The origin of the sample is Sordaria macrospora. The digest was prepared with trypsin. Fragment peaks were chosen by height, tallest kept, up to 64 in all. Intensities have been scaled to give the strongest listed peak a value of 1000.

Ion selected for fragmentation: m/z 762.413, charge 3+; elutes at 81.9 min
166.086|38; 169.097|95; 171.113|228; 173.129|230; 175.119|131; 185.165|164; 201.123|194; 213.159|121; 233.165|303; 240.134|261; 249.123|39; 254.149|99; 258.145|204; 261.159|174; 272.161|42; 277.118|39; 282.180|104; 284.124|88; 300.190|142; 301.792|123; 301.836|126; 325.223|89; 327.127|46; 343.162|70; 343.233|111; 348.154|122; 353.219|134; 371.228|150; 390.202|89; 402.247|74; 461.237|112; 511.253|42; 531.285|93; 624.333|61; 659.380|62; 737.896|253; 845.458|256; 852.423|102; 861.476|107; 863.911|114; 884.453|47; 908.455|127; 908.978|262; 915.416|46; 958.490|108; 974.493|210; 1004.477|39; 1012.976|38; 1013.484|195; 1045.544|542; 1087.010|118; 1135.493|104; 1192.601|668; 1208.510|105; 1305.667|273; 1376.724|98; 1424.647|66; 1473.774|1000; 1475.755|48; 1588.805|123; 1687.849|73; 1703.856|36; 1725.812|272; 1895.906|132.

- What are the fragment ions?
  {"175.119": "y1 +R", "402.247": "y3 +NL", "531.285": "y4 +E", "659.380": "y5 +K", "845.458": "y6 +W", "974.493": "y7 +E", "1045.544": "y8 +A", "1192.601": "y9 +F", "1305.667": "y10 +L", "1376.724": "y11 +A", "1473.774": "y12 +P", "1588.805": "y13 +D", "908.455": "y15^2+ +LN", "171.113": "b2 +VA", "258.145": "b3 +S", "371.228": "b4 +I", "240.134": "b3-H2O", "353.219": "b4-H2O", "343.233": "a4", "169.097": "internal-PA", "173.129": "internal-SI-CO", "185.165": "internal-IV-CO", "201.123": "internal-SI", "213.159": "internal-IV", "233.165": "internal-LF-CO", "254.149": "internal-ASI-H2O", "261.159": "internal-LF", "272.161": "internal-ASI", "282.180": "internal-PAL", "284.124": "internal-DPA", "300.190": "internal-SIV", "327.127": "internal-NDP", "343.162": "internal-LND", "348.154": "internal-FAE", "461.237": "internal-LFAE"}

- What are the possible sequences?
  VASIVLNDPALFAEWKENLR
Match probability: 99%

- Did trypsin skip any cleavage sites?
  Cleavage did not occur after K16; the total is 1.

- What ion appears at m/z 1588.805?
  Peak m/z 1588.805 -> y13: the last 13 residues (DPALFAEWKENLR), charge 1+.

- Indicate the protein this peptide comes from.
  Aspartate aminotransferase (SMACR_01203, A0A8S8ZXZ0), residues 374 to 393.